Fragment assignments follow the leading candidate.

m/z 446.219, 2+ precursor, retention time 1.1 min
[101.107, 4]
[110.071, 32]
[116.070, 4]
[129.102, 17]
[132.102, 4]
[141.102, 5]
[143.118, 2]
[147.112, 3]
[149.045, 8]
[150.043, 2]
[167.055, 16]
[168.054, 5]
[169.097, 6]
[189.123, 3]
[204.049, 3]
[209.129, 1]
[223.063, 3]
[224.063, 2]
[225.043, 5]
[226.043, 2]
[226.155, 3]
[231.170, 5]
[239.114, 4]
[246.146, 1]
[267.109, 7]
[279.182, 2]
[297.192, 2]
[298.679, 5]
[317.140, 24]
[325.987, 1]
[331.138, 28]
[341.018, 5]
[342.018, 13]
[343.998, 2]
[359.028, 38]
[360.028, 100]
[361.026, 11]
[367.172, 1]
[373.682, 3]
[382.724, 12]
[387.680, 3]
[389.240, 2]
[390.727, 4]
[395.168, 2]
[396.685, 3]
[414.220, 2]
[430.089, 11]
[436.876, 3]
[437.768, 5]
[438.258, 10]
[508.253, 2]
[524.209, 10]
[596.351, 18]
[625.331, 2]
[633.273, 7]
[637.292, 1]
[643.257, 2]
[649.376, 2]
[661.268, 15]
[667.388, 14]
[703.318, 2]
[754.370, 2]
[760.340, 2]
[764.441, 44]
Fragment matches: 231.170 [y2]; 625.331 [y6]; 754.370 [y7]; 267.109 [b2]; 524.209 [b5]; 661.268 [b6]; 331.138 [b6++]; 387.680 [b7++]; 643.257 [b6-H2O]; 239.114 [a2]; 633.273 [a6]; 110.071 [H immonium]
Candidate sequences: {"HEAEGHIV": "almost certain, 99%"}
Share of listed intensity explained: 21% | Protein's organism: Homo sapiens | Residues the ladder does not order: A3-G5

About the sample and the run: This one is from Homo sapiens. Conditions of this sample: strain: LP-1; material: cell line MHC class I immunopeptides; extract: sequential acetonitrile elution (mix). No protease step here; the peptides were measured undigested. Instrument and fragmentation method: Q Exactive, HCD.